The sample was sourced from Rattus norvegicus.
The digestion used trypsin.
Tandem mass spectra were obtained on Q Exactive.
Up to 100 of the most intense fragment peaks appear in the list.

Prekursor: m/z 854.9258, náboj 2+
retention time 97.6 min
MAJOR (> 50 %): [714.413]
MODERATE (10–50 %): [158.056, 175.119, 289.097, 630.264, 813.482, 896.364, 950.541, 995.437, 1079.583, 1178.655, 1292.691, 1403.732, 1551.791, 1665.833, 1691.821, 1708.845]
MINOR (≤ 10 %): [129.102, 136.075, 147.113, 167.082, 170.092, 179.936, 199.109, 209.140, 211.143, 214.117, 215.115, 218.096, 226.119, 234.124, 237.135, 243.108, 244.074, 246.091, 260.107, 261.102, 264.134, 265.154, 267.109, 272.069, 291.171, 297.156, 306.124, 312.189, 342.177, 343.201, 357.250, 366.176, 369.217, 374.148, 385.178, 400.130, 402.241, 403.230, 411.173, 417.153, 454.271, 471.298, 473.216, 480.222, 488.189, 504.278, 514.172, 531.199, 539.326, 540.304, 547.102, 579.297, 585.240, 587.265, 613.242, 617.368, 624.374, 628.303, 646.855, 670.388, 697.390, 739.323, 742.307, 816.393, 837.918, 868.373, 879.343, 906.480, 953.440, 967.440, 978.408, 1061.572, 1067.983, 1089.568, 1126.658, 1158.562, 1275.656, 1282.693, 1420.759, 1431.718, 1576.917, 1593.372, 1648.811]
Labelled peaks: {"714.41": "y6", "950.54": "y8", "1079.58": "y9", "1708.85": "prec", "813.48": "y7", "1292.69": "y11", "175.12": "y1", "896.36": "b7", "1178.66": "y10", "158.06": "b1", "289.10": "b2", "1551.79": "y13", "1403.73": "y12-NH3", "630.26": "b5", "995.44": "b8", "531.20": "b4", "1420.76": "y12", "400.13": "b3-NH3", "374.15": "int MQN", "417.15": "b3", "272.07": "b2-NH3", "243.11": "int QN", "504.28": "y4", "260.11": "int MQ", "540.30": "int PLTLD", "879.34": "b7-NH3", "646.86": "y11++", "261.10": "a2", "514.17": "b4-NH3", "697.39": "y6-NH3", "978.41": "b8-NH3", "403.23": "y3", "366.18": "int VEH", "1061.57": "y9-H2O", "1275.66": "y11-NH3", "617.37": "y5", "868.37": "a7", "613.24": "b5-NH3", "342.18": "int QNV", "209.14": "int HV-CO", "967.44": "a8", "267.11": "int EH", "237.14": "int HV", "473.22": "int MQNV", "214.12": "int NV", "211.14": "int PL", "480.22": "int NVEH", "215.12": "int QN-CO", "312.19": "int PLT"}
Interpretation: [Carbamyl]-NMQNVEHVPLTLDR
Certainty: moderate